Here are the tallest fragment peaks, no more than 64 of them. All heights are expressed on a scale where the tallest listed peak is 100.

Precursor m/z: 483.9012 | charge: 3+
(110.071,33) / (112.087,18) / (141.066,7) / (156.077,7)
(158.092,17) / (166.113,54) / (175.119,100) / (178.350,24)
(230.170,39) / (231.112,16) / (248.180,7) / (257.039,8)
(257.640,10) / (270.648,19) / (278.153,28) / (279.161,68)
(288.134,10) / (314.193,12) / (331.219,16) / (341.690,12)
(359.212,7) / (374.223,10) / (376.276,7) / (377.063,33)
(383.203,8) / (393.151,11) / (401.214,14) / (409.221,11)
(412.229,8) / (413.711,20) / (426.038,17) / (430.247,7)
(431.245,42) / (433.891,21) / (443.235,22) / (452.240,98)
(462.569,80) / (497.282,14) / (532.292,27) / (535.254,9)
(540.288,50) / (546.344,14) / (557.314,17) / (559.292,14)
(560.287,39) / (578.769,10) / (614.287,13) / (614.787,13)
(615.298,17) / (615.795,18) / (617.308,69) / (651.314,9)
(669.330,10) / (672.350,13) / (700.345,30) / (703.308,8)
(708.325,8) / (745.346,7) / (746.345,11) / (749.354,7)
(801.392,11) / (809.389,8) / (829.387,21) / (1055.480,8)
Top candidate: [+229.1629]-SGGEGM[+15.9949]EPERR - 99%
Modifications: a TMT 6/10/11-plex tag on the N-terminus and oxidation on M6
Chemical formula: C54[13C]4H97N18[15N]O22S
Calculated monoisotopic mass: 1448.6881 Da
Precursor mass error: -4.3 ppm
Share of listed intensity explained: 56%
Backbone bonds with an ion: 7 of 10
Protein's organism: Homo sapiens
Observed mass: 1448.682 Da
Explained peaks: 175.119 -> y1, 331.219 -> y2, 166.113 -> y2^2+, 557.314 -> y4, 279.161 -> y4^2+, 374.223 -> b2, 431.245 -> b3, 560.287 -> b4, 617.308 -> b5, 158.092 -> y1-NH3, 314.193 -> y2-NH3, 443.235 -> y3-NH3, 540.288 -> y4-NH3, 270.648 -> y4-NH3^2+, 669.330 -> y5-NH3, 700.345 -> b6-CH4SO, 829.387 -> b7-CH4SO, 1055.480 -> b9-CH4SO, 532.292 -> a4, 462.569 -> precursor-CH4SO^3+, 383.203 -> int. PER, 112.087 -> immonium R-NH3, 230.170 -> whole tag

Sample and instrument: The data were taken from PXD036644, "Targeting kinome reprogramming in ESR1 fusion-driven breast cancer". Species in the dataset: Homo sapiens and Mus musculus. Recorded for this sample: material: patient-derived xenograft tumor; clinical group: ER-positive breast cancer; fraction: 04. The protein sample was treated with trypsin for digestion. MS2 spectra: HCD, acquired on LTQ Orbitrap.